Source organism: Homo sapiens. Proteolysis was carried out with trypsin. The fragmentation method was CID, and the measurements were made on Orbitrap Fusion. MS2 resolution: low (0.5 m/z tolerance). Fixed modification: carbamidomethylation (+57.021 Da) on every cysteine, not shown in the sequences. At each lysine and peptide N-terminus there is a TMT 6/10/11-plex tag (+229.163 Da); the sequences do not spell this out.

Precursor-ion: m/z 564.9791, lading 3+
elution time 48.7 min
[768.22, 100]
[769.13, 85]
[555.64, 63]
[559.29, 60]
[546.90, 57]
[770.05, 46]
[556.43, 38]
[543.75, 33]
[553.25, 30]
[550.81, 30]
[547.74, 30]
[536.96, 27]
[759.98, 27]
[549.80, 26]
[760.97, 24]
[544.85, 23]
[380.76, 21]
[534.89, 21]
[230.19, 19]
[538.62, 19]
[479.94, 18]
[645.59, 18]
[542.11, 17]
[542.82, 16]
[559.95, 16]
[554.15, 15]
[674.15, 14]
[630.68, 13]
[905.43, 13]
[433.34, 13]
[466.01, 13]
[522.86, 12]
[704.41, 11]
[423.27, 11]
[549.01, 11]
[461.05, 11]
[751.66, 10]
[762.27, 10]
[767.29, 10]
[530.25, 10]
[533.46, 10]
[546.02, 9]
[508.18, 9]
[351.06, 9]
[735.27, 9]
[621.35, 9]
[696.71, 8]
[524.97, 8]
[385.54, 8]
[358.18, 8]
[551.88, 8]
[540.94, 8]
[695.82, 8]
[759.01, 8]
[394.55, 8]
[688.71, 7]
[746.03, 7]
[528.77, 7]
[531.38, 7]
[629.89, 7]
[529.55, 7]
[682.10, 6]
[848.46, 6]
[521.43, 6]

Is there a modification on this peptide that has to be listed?
The answer is no.

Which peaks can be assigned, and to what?
y(4)	461.05
y(5)	621.35
y(6)	735.27
y(7)	848.46
y(8)	905.43
b(4)²⁺	423.27
b(5)²⁺	479.94
b(6)²⁺	536.96
b(8)²⁺	645.59
b(9)²⁺	695.82
b(10)²⁺	759.98

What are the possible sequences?
- KNSGLNCGTQR (confidence 0.99)

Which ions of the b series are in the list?
b4, b5, b6, b8, b9 and b10.

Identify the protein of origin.
Transcriptional repressor NF-X1 (NFX1, Q12986), residues 26 to 36.